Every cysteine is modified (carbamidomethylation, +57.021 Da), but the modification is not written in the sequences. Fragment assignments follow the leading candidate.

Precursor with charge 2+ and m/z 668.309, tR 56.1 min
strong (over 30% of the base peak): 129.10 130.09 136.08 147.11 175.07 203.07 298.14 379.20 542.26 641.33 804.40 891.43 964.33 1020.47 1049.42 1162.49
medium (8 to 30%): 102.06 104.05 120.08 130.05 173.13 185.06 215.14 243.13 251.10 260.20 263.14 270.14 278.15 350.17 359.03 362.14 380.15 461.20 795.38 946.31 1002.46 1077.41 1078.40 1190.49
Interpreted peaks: 891.43 is y7 | 1020.47 is y8 | 542.26 is y4 | 379.20 is y3 | 129.10 is y1-H2O | 147.11 is y1 | 136.08 is imm(Y) | 298.14 is b3-H2O | 130.09 is y1-NH3 | 804.40 is y6 | 641.33 is y5 | 203.07 is b2 | 175.07 is a2 | 243.13 is internal LE | 278.15 is y2 | 251.10 is internal SY | 215.14 is internal LE-CO | 1002.46 is y8-H2O | 350.17 is internal SYV | 380.15 is internal ESY | 104.05 is imm(M) | 263.14 is internal YV | 102.06 is imm(E) | 185.06 is b2-H2O | 362.14 is internal ESY-H2O
Candidate: N(+0.98)SLESYVYTMK
Assignment confidence: firm, 98%
Other contenders: none in contention
Modified residues: deamidation on N1
Monoisotopic mass: 1334.6064 Da
Share of listed intensity explained: 74%
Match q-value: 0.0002
Observed mass: 1334.603 Da
Stretches of unproven order: N1-S2

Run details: The specimen is from Schistosoma mansoni. Sample details: material: esophageal fragment; time: adult, 45 days after mouse infection. Enzyme: trypsin.